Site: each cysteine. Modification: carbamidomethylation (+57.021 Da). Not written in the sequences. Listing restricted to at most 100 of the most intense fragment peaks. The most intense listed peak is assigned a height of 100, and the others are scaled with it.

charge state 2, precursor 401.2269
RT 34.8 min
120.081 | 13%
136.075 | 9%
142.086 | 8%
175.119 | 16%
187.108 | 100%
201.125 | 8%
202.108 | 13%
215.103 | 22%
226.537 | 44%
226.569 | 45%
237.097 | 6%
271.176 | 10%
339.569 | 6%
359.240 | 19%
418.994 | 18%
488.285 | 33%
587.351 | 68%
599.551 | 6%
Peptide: DVVEAIR (prob. 95%)
Modified residues: none; Formula: C34H60N10O12; Precursor error: +0.0 ppm; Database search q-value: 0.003; Measured neutral mass: 800.439 Da
Peak annotations:
  187.108 a2+
  587.351 y5+
  488.285 y4+
  215.103 b2+
  359.240 y3+
  175.119 y1+
  271.176 y2-NH3+

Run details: Experimental condition: organism: Fervidobacterium sp; strain: DSM 21710; genome: CP126500. Digestion of the proteins employed trypsin. MS instrument: Orbitrap Exploris 480.